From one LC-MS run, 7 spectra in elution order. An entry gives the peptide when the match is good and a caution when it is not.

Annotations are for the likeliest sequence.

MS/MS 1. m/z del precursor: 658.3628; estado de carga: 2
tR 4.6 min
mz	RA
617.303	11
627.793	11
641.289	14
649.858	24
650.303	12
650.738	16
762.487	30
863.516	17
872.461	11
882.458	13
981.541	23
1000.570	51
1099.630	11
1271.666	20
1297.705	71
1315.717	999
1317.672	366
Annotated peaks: 641.289 -> b6; 649.858 -> precursor-NH3(2+); 762.487 -> y7; 863.516 -> y8; 882.458 -> b8; 981.541 -> b9; 1000.570 -> y9; 1099.630 -> y10; 1315.717 -> precursor
Candidate: SEVHTSKLVTSK
Match confidence: 90%
Could also be: -
Chemical formula: C56H98N16O20; Share of listed intensity explained: 70%

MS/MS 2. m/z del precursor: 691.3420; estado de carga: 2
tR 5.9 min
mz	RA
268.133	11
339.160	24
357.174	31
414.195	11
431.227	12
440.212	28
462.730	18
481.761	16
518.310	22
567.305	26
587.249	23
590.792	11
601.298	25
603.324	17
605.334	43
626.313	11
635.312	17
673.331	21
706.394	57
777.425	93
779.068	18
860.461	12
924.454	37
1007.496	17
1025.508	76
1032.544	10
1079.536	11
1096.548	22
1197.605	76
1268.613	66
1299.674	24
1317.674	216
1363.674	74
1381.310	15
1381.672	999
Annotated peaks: 268.133 -> b3-H2O; 339.160 -> b4-H2O; 357.174 -> b4; 440.212 -> b5-H2O; 462.730 -> y9(2+); 518.310 -> y5; 587.249 -> b6-H2O; 590.792 -> y12-NH3(2+); 605.334 -> y6; 626.313 -> y13-NH3(2+); 706.394 -> y7; 777.425 -> y8; 860.461 -> y9-CH4SO; 924.454 -> y9; 1007.496 -> y10-H2O; 1025.508 -> y10; 1032.544 -> y11-CH4SO; 1079.536 -> y11-NH3; 1096.548 -> y11; 1197.605 -> y12; 1268.613 -> y13; 1381.672 -> precursor
Candidate: [Acetyl]-AATATM[Oxidation]ATSGSARK
Match confidence: 99%
Could also be: -
Chemical formula: C54H96N18O22S; Share of listed intensity explained: 77%

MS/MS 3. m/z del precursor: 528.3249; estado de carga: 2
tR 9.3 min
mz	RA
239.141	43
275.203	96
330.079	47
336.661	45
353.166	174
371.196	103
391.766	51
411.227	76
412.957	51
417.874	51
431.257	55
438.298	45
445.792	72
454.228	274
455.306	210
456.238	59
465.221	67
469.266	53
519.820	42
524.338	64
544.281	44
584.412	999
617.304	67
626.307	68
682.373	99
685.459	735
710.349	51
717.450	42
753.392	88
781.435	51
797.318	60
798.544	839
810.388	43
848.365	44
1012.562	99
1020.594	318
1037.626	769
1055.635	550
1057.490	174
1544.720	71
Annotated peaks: -
Candidate: unidentified

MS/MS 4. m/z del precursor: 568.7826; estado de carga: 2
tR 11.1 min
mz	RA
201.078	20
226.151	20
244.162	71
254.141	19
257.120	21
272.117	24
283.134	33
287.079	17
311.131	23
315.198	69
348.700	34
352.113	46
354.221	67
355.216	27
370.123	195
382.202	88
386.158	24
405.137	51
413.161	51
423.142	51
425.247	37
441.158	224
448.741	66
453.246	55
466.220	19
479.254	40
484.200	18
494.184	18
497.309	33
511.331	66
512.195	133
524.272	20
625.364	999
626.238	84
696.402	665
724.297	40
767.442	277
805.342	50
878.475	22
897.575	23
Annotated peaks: 244.162 -> y2; 315.198 -> y3; 348.700 -> y8(2+); 352.113 -> b3-H2O; 370.123 -> b3; 413.161 -> a4; 423.142 -> b4-H2O; 441.158 -> b4; 448.741 -> y10(2+); 484.200 -> a5; 494.184 -> b5-H2O; 511.331 -> y5; 512.195 -> b5; 625.364 -> y7; 626.238 -> b7; 696.402 -> y8; 767.442 -> y9; 805.342 -> b9-NH3; 878.475 -> y10-H2O
Candidate: [Gln->pyro-Glu]-QEEAAGGPVAPK
Match confidence: 99%
Could also be: -
Chemical formula: C49H77N13O18; Share of listed intensity explained: 82%

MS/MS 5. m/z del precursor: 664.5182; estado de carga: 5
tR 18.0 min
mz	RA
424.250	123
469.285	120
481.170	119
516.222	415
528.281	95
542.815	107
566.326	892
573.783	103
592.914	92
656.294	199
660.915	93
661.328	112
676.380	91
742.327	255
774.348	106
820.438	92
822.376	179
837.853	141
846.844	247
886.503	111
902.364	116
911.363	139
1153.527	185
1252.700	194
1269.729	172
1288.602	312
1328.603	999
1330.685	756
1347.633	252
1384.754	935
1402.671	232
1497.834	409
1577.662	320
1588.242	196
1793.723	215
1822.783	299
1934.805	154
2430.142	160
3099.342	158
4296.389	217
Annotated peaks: 469.285 -> y4; 516.222 -> b4; 542.815 -> y9(2+); 566.326 -> y5; 660.915 -> precursor-H2O(5+); 742.327 -> b6; 837.853 -> b14-H2O(2+); 846.844 -> b14(2+); 902.364 -> b15-H2O(2+); 911.363 -> b15(2+); 1252.700 -> y11-NH3; 1269.729 -> y11; 1347.633 -> b11; 1384.754 -> y12; 1497.834 -> y13; 1577.662 -> b13; 1588.242 -> y27(2+); 1934.805 -> b16
Candidate: [Acetyl]-TEKDPEPHLEEDDDELDGKLNYKPPPQK
Match confidence: 90%
Could also be: -
Chemical formula: C144H220N36O54; Share of listed intensity explained: 51%

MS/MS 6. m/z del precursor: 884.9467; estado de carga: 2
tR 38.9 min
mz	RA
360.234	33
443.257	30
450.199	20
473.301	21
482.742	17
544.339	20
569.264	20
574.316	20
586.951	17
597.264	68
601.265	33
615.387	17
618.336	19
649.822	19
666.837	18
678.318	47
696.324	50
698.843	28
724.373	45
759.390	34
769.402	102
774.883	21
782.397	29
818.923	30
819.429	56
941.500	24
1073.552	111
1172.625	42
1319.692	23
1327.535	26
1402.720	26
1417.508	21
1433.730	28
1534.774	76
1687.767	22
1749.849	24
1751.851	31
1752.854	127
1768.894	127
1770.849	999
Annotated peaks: 450.199 -> b4; 473.301 -> y4; 544.339 -> y5; 597.264 -> b5; 615.387 -> y6; 678.318 -> b6-H2O; 696.324 -> b6; 724.373 -> y13(2+); 759.390 -> y14-NH3(2+); 818.923 -> b15(2+); 819.429 -> b15(2+) iso1; 1073.552 -> y10; 1172.625 -> y11; 1319.692 -> y12; 1534.774 -> y14
Candidate: SFSQFVSENQAALKVN
Match confidence: 99%
Could also be: -
Chemical formula: C78H121N21O26; Share of listed intensity explained: 26%

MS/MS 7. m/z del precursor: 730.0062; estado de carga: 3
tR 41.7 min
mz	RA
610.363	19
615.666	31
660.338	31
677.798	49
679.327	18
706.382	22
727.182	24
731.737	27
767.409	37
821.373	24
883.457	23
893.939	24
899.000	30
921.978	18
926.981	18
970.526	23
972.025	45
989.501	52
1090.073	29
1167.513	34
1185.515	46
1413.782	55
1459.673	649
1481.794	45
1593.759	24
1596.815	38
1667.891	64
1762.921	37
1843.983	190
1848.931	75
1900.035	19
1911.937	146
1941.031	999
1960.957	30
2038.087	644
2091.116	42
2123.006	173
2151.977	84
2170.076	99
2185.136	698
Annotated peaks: 610.363 -> y6; 1481.794 -> y14; 1596.815 -> y15; 1667.891 -> y16; 1911.937 -> y18
Candidate: M[Oxidation]EDEADSEEGLDLKGGHVIK
Match confidence: 90%
Could also be: -
Chemical formula: C90H146N24O37S; Share of listed intensity explained: 7%

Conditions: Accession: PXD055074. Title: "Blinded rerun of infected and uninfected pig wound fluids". Derived from Sus scrofa domesticus. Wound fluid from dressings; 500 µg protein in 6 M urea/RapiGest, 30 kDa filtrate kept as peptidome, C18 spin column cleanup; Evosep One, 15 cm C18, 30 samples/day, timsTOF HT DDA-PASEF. Sample details: material: wound fluid from dressing; time: 24 hours post infection (day 1); extract: endogenous peptides (30 kDa filtrate). Protease: trypsin. The spectra were recorded on timsTOF HT.